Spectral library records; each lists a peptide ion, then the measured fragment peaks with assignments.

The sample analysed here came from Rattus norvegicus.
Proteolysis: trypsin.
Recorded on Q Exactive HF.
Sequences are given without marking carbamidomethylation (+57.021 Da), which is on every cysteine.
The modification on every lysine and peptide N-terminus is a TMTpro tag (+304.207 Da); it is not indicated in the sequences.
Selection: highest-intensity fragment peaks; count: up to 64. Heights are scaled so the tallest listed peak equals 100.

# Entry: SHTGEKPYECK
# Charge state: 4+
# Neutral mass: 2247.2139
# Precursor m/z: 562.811
Mass;RA;assignment
110.0713;36;Imm-H
136.0759;9;Imm-Y
175.1192;6;
230.1705;14;
233.1287;23;int(PY-28)
233.1806;5;
261.1238;12;int(PY)
301.6831;5;
305.2148;46;cleaved tag
323.2254;31;
383.2155;7;
388.2884;44;
390.1667;7;int(PYE)
392.2469;28;b1
440.2832;5;
451.3204;34;y1
501.3110;41;a2
529.3061;45;b2
584.3488;13;
610.8668;15;
611.3500;52;y2
612.3431;9;b3-18
619.3747;14;int(GEK)
630.3535;22;b3
641.3712;6;
643.3488;10;
669.3648;17;b4-18
687.3751;17;b4
720.4224;8;int(TGEK)
722.3833;13;y3-18
740.3932;45;y3
770.4128;9;
788.4229;25;a5
798.4073;16;b5-18
816.4181;51;b5
833.4452;17;
903.4562;31;y4
982.5652;21;
1000.5100;71;y5
1088.5830;15;
1091.5970;7;
1092.5999;10;
1094.6055;5;
1202.7139;18;
1230.7101;31;b6-18
1248.7206;100;b6
1286.7728;7;
1345.7728;9;b7
1432.8145;11;y6
1458.7456;6;
1463.7570;5;
1480.8427;10;
1618.8774;20;y8
1637.8821;6;b9
1719.9211;6;y9
1909.9384;7;
1932.9821;8;
1937.9917;14;
2070.0774;7;
2076.1030;5;
2088.1001;9;
2093.1167;32;
2230.2185;7;
2249.2476;10;
Reliability: very strong, 99%

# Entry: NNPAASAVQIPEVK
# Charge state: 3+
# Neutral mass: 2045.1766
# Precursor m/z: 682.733
Mass;RA;assignment
110.0712;11;
136.0757;7;
138.0549;81;
144.0655;7;
155.0815;3;
168.0655;20;
175.1189;3;
186.0760;12;
199.1077;6;int(PE-28)
204.0866;35;
227.1027;9;int(PE)
228.1342;6;int(VQ)
230.1702;7;
233.1285;4;
305.2145;9;cleaved tag
309.1541;4;
323.2251;7;
366.1395;5;
388.2885;5;
424.2881;4;
440.2830;3;
451.3201;53;y1
452.2829;17;
490.1938;5;
533.3006;39;b2
550.3887;23;y2
562.3519;9;
565.3673;19;
579.3790;19;
602.3578;4;a3
630.3530;25;b3
650.4164;26;
665.3624;4;
666.4151;6;
673.3948;3;a4
679.4315;10;y3
693.4079;6;
694.4100;74;
701.3904;59;b4
760.4636;7;
761.4469;10;
772.4276;38;b5
776.4841;100;y4
778.4756;14;
791.4641;4;
824.4221;5;
841.4488;50;b6-18
859.4595;18;b6
889.5682;6;y5
912.4859;26;b7-18
930.4967;20;b7
946.5320;8;
954.5264;10;
1009.6544;4;
1029.5657;15;b8
1059.6165;6;
1068.5670;3;
1157.6246;9;b9
1159.5739;16;
1183.5964;7;
1187.6759;4;
1251.6151;4;
1270.6154;3;
1336.8090;4;
Reliability: very strong, 99%